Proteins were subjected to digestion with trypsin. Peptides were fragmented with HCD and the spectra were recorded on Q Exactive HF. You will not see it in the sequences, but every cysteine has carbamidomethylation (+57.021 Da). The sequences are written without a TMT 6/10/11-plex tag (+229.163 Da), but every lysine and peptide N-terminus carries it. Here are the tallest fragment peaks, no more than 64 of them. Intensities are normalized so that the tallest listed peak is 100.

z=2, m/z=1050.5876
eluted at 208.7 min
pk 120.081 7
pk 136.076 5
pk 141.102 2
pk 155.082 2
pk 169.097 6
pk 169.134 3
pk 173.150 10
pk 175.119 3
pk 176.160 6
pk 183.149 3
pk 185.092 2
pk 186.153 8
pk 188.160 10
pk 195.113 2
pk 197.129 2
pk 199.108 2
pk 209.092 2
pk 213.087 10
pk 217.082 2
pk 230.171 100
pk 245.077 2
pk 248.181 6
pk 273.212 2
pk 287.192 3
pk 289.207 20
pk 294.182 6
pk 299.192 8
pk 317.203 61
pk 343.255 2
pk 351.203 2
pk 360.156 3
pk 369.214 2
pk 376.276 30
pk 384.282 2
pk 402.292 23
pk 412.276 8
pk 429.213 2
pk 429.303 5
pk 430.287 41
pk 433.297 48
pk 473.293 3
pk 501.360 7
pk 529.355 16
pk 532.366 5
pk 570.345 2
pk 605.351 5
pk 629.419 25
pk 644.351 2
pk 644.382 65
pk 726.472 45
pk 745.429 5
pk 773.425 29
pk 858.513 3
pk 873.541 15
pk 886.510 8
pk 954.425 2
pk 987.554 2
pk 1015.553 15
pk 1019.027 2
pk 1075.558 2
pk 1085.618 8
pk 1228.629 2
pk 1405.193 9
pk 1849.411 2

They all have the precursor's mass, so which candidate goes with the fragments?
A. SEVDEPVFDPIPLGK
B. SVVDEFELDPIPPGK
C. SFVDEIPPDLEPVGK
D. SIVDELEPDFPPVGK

D, namely SIVDELEPDFPPVGK. b and y ion matches: 3 for A, 3 for B, 5 for C and 14 for D.

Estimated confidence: 99%
Annotated peaks: 376.28 = y1 +K, 433.30 = y2 +G, 532.37 = y3 +V, 629.42 = y4 +P, 726.47 = y5 +P, 873.54 = y6 +F, 1085.62 = y8 +PD, 317.20 = b1 +S, 430.29 = b2 +I, 529.36 = b3 +V, 644.38 = b4 +D, 773.43 = b5 +E, 886.51 = b6 +L, 1015.55 = b7 +E, 412.28 = b2-H2O, 289.21 = a1, 402.29 = a2, 501.36 = a3, 745.43 = a5, 858.51 = a6, 987.55 = a7, 169.13 = int. PV-CO, 185.09 = int. PD-CO, 195.11 = int. PP, 197.13 = int. PV, 213.09 = int. PD, 217.08 = int. DE-CO, 245.08 = int. DE, 294.18 = int. PPV, 351.20 = int. PPVG, 360.16 = int. PDF, 120.08 = immonium F, 230.17 = intact tag